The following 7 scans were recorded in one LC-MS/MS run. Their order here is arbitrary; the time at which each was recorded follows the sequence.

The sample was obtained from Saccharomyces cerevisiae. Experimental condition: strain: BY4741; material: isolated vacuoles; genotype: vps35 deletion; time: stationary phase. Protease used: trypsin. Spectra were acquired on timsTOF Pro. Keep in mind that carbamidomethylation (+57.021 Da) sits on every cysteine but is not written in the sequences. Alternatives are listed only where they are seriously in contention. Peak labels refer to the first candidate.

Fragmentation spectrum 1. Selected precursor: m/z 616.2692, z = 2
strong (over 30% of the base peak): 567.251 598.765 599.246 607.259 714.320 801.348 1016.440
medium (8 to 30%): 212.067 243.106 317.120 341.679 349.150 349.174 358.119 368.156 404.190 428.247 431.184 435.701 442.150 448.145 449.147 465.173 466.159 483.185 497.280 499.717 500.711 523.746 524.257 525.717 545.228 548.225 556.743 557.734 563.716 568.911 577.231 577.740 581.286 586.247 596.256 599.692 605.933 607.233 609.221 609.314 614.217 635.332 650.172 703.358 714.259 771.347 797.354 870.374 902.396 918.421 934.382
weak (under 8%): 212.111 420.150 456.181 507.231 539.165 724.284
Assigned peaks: 801.348 [y6]; 567.251 [y4]; 607.259 [precursor-H2O 2+]; 714.320 [y5]; 1016.440 [y8]; 902.396 [y7]; 404.190 [y3]; 431.184 [b4]; 349.150 [y5-NH3 2+]; 499.717 [y8-H2O 2+]; 556.743 [y9-H2O 2+]
Assignment: TNNTSFYDNR, probability 0.99
RT (min): 9.2

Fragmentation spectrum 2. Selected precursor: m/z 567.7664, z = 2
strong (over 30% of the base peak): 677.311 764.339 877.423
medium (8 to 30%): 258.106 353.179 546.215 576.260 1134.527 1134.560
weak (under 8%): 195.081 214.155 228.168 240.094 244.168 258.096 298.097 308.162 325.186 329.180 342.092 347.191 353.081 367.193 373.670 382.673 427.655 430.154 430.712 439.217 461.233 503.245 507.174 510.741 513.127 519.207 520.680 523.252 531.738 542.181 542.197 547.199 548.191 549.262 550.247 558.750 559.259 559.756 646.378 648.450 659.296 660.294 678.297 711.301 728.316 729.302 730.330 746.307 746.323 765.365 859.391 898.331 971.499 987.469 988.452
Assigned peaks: 764.339 [y7]; 877.423 [y8]; 677.311 [y6]; 576.260 [y5]; 258.106 [b2]; 353.179 [b3-H2O]; 1134.527 [precursor]; 987.469 [y9-H2O]; 746.323 [y7-H2O]; 461.233 [y4]; 240.094 [b2-H2O]; 988.452 [y9-NH3]; 382.673 [y7 2+]; 430.154 [int. DNEA]; 439.217 [y8 2+]; 373.670 [y7-H2O 2+]; 503.245 [y9 2+]; 329.180 [y3-H2O]; 347.191 [y3]; 659.296 [y6-H2O]
Assignment: EQISTDNEAK, probability 0.99
RT (min): 6.7

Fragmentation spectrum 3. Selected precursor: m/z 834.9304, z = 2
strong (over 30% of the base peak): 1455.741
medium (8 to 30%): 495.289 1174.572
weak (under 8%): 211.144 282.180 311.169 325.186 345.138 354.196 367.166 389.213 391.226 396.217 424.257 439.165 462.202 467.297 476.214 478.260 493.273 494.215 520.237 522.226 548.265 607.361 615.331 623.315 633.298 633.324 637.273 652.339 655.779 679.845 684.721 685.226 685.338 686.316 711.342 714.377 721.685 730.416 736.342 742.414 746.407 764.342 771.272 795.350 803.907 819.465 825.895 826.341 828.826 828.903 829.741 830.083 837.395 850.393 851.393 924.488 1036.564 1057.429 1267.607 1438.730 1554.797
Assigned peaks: 1455.741 [y13]; 495.289 [b5]; 1174.572 [y10]; 282.180 [int. PLA]; 1554.797 [y14]; 637.273 [y5]; 1438.730 [y13-NH3]; 311.169 [b3]; 325.186 [int. PNL]; 478.260 [b5-NH3]; 424.257 [b4]; 819.465 [b8]; 211.144 [int. PL]; 850.393 [y7]; 736.342 [y6]; 623.315 [y11 2+]; 467.297 [a5]; 679.845 [y12 2+]; 493.273 [int. PLAPN]; 652.339 [int. PNLNVN]
Assignment: NVPLAPNLNVNMNMK, probability 0.99
Probably mixed in: EIYNIIPPNEPELK, 2+, precursor 834.94. Ions: 520.237 [b4]; 615.331 [y5]; 633.324 [b5]; 746.407 [b6]; 1036.564 [y9]
RT (min): 19.2

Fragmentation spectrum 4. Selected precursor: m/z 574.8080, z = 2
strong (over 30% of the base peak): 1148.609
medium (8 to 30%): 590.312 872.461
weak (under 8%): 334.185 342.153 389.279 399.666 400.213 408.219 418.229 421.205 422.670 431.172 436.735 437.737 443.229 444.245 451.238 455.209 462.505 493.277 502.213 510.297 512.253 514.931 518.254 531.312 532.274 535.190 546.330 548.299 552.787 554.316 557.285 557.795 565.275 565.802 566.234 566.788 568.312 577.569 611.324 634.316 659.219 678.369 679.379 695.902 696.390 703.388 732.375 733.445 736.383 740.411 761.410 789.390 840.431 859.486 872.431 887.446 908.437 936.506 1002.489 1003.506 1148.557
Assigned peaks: 1148.609 [precursor]; 872.461 [y8]; 418.229 [y4]; 493.277 [y9 2+]; 531.312 [y5]; 565.802 [precursor-H2O 2+]; 408.219 [y7 2+]; 436.735 [y8 2+]; 1002.489 [b9]; 400.213 [y4-H2O]; 444.245 [b8 2+]
Assignment: YLGHFLGVDK, probability 0.99
RT (min): 15.2

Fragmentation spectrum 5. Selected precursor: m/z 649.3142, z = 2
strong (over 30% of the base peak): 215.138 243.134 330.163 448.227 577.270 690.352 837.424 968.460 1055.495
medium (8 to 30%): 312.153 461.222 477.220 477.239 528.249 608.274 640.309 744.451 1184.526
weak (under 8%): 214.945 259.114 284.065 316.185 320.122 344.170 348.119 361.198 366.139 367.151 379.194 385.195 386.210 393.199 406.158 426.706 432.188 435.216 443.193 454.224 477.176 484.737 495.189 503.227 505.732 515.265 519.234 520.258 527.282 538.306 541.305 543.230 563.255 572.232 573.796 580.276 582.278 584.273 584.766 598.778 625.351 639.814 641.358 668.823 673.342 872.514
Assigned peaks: 690.352 [y5]; 1055.495 [y8]; 837.424 [y6]; 577.270 [y4]; 968.460 [y7]; 448.227 [y3]; 215.138 [a2]; 243.134 [b2]; 330.163 [b3]; 640.309 [precursor-H2O 2+]; 608.274 [b5]; 1184.526 [y9]; 528.249 [y8 2+]; 312.153 [b3-H2O]; 443.193 [b4-H2O]; 495.189 [int. ESMF]; 361.198 [y2]; 580.276 [a5]; 344.170 [y2-NH3]; 484.737 [y7 2+]; 348.119 [int. ESM]
Assignment: IESMFLESWR, probability 0.99
RT (min): 21.1

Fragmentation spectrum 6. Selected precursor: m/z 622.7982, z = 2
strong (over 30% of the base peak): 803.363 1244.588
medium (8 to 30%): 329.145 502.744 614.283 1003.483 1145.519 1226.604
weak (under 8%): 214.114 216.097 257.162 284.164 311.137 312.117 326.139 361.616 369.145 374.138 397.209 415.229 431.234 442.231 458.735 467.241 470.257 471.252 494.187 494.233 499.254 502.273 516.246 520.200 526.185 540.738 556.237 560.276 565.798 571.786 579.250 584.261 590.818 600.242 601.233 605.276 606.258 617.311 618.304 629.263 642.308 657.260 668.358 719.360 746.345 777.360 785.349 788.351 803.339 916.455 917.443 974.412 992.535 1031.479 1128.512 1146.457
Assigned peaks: 1244.588 [precursor]; 803.363 [y7]; 329.145 [b3]; 1145.519 [y10]; 614.283 [precursor-NH3 2+]; 1031.479 [y9]; 442.231 [b4]; 746.345 [y6]; 312.117 [b3-NH3]; 502.273 [y4]; 1128.512 [y10-NH3]; 916.455 [y8]; 431.234 [y3]; 516.246 [y9 2+]; 458.735 [y8 2+]; 785.349 [y7-H2O]; 311.137 [b3-H2O]; 540.738 [b10-H2O 2+]; 617.311 [y5]; 499.254 [b5]
Assignment: VNDIGEDAFHK, probability 0.99
RT (min): 10.8

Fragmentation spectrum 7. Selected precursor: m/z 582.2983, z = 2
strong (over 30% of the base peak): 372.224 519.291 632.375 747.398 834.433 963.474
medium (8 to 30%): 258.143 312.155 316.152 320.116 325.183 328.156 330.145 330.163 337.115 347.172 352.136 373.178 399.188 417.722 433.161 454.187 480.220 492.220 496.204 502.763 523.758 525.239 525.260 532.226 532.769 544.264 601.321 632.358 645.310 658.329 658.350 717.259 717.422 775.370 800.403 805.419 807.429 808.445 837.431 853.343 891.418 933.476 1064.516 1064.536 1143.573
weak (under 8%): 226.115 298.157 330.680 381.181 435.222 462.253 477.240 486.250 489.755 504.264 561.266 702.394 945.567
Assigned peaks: 372.224 [y3]; 834.433 [y7]; 963.474 [y8]; 747.398 [y6]; 519.291 [y4]; 632.375 [y5]; 312.155 [b3-H2O]; 532.769 [y9 2+]; 417.722 [y7 2+]; 523.758 [y9-H2O 2+]; 399.188 [b4-H2O]; 330.163 [b3]; 258.143 [y2-NH3]; 645.310 [b6]; 316.152 [int. SDI]; 532.226 [b5]; 1064.536 [y9]
Assignment: VTESDIFPQK, probability 0.99
RT (min): 13.7